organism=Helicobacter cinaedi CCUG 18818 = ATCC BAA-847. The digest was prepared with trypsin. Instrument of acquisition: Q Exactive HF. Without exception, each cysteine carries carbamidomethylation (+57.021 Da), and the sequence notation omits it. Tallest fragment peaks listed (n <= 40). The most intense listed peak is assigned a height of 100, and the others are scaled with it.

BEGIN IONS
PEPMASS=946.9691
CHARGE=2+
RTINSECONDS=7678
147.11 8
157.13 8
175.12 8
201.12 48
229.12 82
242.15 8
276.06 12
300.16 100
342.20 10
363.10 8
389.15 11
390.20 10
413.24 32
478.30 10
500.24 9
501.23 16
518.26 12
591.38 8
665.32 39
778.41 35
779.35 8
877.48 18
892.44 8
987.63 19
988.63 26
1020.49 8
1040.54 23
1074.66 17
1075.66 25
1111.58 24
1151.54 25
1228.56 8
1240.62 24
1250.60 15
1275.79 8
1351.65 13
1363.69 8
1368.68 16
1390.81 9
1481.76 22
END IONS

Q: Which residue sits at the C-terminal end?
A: Residue: arginine (R).

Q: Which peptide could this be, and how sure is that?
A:
1) IN[Deamidated]ATELVMQICELAMR	0.95

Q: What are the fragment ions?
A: b3 300.16, b2 229.12, a2 201.12, y9 1151.54, y10 1250.60, ELV internal 342.20, y1 175.12, y6 779.35, y11 1363.69, y7 892.44, y8 1020.49

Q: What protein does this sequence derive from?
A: Acyl-CoA dehydrogenase (HCBAA847_0506, A0AAI8QGJ6), residues 317 to 332.

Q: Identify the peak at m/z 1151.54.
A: That's y9 at m/z 1151.54, in other words the last 9 residues (MQICELAMR), charge 1+.

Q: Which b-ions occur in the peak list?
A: b2 and b3.

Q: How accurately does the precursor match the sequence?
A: The error is +1.6 ppm, given a calculated m/z of 946.9676.